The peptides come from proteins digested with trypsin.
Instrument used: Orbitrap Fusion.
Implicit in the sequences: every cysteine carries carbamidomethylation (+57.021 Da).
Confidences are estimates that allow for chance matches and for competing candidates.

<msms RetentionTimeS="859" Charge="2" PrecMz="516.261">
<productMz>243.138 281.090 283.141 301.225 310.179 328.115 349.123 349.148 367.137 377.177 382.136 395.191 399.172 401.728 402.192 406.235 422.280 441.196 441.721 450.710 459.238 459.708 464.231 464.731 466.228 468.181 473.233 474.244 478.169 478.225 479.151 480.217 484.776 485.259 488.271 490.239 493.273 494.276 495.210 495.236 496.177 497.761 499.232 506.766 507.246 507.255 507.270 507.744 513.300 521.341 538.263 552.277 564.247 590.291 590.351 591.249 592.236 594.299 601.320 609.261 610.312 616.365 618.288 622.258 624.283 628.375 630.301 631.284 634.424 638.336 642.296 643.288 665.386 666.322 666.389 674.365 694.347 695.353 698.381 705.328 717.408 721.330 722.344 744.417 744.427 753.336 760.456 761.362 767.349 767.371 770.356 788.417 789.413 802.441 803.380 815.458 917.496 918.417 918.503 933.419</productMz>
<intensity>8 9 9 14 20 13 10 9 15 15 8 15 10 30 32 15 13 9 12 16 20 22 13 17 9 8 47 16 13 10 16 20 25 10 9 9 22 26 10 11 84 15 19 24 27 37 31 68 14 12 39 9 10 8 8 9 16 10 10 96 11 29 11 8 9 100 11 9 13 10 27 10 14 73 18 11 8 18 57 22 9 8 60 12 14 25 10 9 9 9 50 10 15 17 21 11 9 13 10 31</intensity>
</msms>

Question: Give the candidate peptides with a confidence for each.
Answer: NDHEIIYK
Match probability: 0.99

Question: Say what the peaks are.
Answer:
  310.179 y2+
  665.386 y5+
  802.441 y6+
  401.728 y6++
  459.238 y7++
  367.137 b3+
  496.177 b4+
  609.261 b5+
  722.344 b6+
  406.235 y3-NH3+
  349.123 b3-H2O+
  478.169 b4-H2O+
  479.151 b4-NH3+
  591.249 b5-H2O+
  592.236 b5-NH3+
  705.328 b6-NH3+
  468.181 a4+
  694.347 a6+
  507.255 precursor-H2O++
  507.744 precursor-NH3++
  382.136 internal DHE
  493.273 internal HEII

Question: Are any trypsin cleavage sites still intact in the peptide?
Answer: No.

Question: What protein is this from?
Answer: RDD domain-containing protein (NU08_2460, A0A444VY48, Flavobacterium anhuiense), residues 204 to 211.